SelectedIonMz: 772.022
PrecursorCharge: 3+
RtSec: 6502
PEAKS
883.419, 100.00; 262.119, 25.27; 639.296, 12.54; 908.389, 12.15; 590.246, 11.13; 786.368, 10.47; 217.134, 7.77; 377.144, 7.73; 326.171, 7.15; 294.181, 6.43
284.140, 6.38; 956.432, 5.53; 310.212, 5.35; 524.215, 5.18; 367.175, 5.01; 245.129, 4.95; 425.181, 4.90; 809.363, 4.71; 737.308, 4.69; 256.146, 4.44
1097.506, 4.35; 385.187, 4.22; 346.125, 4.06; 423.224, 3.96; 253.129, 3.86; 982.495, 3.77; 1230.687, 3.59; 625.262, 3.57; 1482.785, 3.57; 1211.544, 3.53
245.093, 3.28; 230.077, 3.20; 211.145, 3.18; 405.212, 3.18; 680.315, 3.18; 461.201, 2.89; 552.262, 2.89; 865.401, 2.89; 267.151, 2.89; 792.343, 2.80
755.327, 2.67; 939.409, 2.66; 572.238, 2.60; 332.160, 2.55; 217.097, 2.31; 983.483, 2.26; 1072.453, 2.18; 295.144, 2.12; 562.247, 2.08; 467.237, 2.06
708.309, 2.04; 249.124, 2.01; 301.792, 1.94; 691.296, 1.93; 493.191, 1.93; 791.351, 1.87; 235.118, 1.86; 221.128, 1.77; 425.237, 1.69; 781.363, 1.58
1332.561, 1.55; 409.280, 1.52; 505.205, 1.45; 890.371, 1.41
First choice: FNYPWTFFNDVPFSEEFK
Probability correct: 99%
Chemical formula: C115H144N22O30 | Bonds covered: 14 of 17 | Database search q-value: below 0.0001 | Protein match: Uncharacterized protein (SMACR_08364, A0A8S8ZQN4) | Organism: Sordaria macrospora | Observed mass: 2313.044 Da | Residues the ladder does not order: F1-N2, P4-W5, F17-K18
Labelled peaks: y7+ = 883.419; b2+ = 262.119; y5+ = 639.296; internal PFSEE = 590.246; y6+ = 786.368; internal PF-CO = 217.134; internal FND = 377.144; y2+ = 294.181; internal PW = 284.140; b7+ = 956.432; internal FFND = 524.215; internal PWT-H2O = 367.175; internal PF = 245.129; b3+ = 425.181; b6+ = 809.363; internal PFSEEF = 737.308; internal PW-CO = 256.146; y9+ = 1097.506; internal PWT = 385.187; internal SEE = 346.125; y3+ = 423.224; y8+ = 982.495; y10+ = 1211.544; b2-NH3+ = 245.093; internal ND = 230.077; y3-H2O+ = 405.212; a5+ = 680.315; internal PFSE = 461.201; y4+ = 552.262; y7-H2O+ = 865.401; internal FF-CO = 267.151; b6-NH3+ = 792.343; b7-NH3+ = 939.409; internal PFS = 332.160; internal FF = 295.144; b5+ = 708.309; internal TF = 249.124; b5-NH3+ = 691.296; internal FSEE = 493.191; b6-H2O+ = 791.351; internal TF-CO = 221.128; a6+ = 781.363; b10+ = 1332.561; b4-NH3+ = 505.205

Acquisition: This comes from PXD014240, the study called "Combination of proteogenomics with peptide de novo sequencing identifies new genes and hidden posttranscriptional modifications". The biological source of the sample is Sordaria macrospora. Sample conditions: strain: R19027 (wild type); genotype: wild type; genome: PRJNA391581; material: mycelium; time: 7 days; medium: BMM liquid medium; method: trypsin digestion, pH 8. Proteolysis was carried out with trypsin.